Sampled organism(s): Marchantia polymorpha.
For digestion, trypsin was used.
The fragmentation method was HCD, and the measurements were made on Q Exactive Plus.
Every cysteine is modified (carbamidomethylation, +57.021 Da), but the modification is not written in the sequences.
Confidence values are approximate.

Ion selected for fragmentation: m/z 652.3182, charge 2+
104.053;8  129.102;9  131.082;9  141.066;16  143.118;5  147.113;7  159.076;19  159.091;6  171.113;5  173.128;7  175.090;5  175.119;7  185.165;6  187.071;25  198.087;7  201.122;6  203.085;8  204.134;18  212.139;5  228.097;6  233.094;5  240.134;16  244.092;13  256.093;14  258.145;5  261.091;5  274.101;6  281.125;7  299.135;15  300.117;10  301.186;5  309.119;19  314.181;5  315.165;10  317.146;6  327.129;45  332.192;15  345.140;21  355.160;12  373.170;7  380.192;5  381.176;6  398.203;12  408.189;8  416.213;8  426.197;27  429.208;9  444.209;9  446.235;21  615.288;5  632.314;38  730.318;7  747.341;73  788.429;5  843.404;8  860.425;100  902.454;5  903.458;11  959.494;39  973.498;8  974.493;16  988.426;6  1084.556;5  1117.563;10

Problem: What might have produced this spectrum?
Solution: {"ADGTVIDWNQGK": "99%"}

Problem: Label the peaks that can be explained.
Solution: [(860.425, "y7"), (747.341, "y6"), (327.129, "b4-H2O"), (959.494, "y8"), (632.314, "y5"), (426.197, "b5-H2O"), (187.071, "b2"), (345.140, "b4"), (446.235, "y4"), (159.076, "a2"), (204.134, "y2"), (240.134, "int GTV-H2O"), (332.192, "y3"), (256.093, "int DGT-H2O"), (244.092, "b3"), (315.165, "y3-NH3"), (1117.563, "y10"), (444.209, "b5"), (429.208, "y4-NH3"), (129.102, "y1-H2O"), (416.213, "a5"), (843.404, "y7-NH3"), (173.128, "int TV-CO"), (147.113, "y1"), (730.318, "y6-NH3"), (373.170, "int DGTV"), (159.091, "immonium W"), (201.122, "int TV"), (317.146, "a4"), (274.101, "int DGT"), (258.145, "int GTV"), (615.288, "y5-NH3"), (314.181, "y3-H2O")]

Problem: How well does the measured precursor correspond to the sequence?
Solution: Taking 652.3175 as the calculated m/z, the error equals +1.1 ppm.

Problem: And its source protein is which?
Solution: Nucleosome assembly protein (Mp_6g17990, A0AAF6BT83), residues 228 to 239; the same sequence is also encoded elsewhere (other genes: 1).

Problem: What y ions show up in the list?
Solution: y1, y2, y3, y4, y5, y6, y7, y8 and y10.